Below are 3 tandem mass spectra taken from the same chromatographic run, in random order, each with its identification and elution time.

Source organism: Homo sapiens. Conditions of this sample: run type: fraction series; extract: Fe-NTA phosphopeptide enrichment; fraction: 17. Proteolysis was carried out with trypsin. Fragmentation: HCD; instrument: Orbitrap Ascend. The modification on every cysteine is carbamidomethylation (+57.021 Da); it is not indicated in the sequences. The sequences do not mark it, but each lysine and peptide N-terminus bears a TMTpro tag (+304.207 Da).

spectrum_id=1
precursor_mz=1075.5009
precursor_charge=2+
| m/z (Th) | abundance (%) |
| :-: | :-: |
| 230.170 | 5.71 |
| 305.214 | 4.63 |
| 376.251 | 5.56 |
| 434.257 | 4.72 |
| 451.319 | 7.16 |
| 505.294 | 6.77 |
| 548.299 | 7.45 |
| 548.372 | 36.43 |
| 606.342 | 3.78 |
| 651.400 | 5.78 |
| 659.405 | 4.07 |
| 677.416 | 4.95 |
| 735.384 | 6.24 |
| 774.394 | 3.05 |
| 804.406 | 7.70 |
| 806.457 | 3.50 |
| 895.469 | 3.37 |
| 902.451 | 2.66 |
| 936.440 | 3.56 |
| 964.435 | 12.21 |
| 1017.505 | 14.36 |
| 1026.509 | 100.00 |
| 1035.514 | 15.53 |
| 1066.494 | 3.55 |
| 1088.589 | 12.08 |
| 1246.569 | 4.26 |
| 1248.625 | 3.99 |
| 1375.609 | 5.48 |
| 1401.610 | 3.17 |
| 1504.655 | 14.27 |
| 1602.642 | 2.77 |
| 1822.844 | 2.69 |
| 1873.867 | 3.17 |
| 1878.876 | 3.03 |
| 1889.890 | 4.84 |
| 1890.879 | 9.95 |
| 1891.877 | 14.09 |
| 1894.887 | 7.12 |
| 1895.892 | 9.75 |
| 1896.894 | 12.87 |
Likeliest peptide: AETES[Phospho]CPGQEEPK [confident, 99%]
Assigned peaks:
m/z 305.21: whole tag
m/z 376.25: b1
m/z 451.32: y1
m/z 505.29: b2
m/z 548.37: y2
m/z 606.34: b3
m/z 659.41: y3-H2O
m/z 677.42: y3
m/z 735.38: b4
m/z 804.41: b5-H3PO4
m/z 806.46: y4
m/z 964.44: b6-H3PO4
m/z 1026.51: p-H3PO4++
m/z 1066.49: p-H2O++
m/z 1088.59: y7
m/z 1246.57: b9-H3PO4
m/z 1248.63: y8
m/z 1375.61: b10-H3PO4
m/z 1504.66: b11-H3PO4
m/z 1602.64: b11
Recorded at 32.4 min

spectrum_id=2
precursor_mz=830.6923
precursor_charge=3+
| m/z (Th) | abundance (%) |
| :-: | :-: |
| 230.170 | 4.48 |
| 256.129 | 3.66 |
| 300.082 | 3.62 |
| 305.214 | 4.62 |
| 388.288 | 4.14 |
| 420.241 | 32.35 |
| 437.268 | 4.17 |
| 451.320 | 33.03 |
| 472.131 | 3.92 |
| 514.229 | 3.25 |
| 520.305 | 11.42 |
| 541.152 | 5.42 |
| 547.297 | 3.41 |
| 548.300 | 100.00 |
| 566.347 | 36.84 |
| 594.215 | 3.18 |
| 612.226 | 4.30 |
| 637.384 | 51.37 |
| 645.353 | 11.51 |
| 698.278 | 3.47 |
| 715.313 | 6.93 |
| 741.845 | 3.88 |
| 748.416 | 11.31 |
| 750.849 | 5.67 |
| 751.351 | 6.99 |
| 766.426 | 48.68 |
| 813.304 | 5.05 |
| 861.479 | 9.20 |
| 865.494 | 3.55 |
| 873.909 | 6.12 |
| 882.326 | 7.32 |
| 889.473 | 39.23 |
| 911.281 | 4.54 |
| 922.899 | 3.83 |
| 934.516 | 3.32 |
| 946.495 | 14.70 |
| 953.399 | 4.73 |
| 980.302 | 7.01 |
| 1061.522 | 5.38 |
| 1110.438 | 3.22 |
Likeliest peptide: DQPPFGDS[Phospho]DDS[Phospho]VEADK [confident, 99%]
Assigned peaks:
m/z 305.21: whole tag
m/z 420.24: b1
m/z 451.32: y1
m/z 514.23: int PPFGD
m/z 520.31: a2
m/z 548.30: b2
m/z 566.35: y2
m/z 637.38: y3
m/z 645.35: b3
m/z 748.42: y4-H2O
m/z 766.43: y4
m/z 861.48: a5
m/z 865.49: y5
m/z 889.47: b5
m/z 922.90: y14-H3PO4++
m/z 934.52: y6-H3PO4
m/z 946.50: b6
m/z 1061.52: b7
Recorded at 45.4 min

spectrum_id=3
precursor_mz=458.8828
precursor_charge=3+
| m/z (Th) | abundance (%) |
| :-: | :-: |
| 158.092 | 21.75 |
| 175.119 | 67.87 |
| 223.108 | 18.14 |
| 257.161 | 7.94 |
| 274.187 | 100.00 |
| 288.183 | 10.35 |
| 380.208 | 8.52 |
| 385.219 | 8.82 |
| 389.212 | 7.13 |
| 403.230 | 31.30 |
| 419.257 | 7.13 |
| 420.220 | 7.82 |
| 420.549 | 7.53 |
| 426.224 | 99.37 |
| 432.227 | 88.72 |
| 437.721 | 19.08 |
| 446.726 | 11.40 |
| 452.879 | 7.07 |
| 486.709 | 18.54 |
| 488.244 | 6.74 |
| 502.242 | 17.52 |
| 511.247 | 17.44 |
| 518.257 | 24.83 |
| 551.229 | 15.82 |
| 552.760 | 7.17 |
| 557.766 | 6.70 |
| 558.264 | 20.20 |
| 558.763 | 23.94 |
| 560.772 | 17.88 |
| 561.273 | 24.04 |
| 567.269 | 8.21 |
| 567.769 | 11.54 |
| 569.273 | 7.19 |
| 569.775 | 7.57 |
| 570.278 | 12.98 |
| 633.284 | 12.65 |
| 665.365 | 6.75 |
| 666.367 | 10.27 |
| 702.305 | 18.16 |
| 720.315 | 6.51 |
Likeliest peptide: GGRS[Phospho]DDEVR [confident, 99%]
Assigned peaks:
m/z 158.09: y1-NH3
m/z 175.12: y1
m/z 257.16: y2-NH3
m/z 274.19: y2
m/z 288.18: b3++
m/z 380.21: b5-H3PO4++
m/z 385.22: y3-H2O
m/z 403.23: y3
m/z 419.26: b2
m/z 426.22: p-H3PO4+++
m/z 437.72: b6-H3PO4++
m/z 452.88: p-H2O+++
m/z 486.71: b6++
m/z 502.24: b7-H3PO4++
m/z 518.26: y4
m/z 551.23: b7++
m/z 633.28: y5
m/z 702.31: y6-H3PO4
Recorded at 20.5 min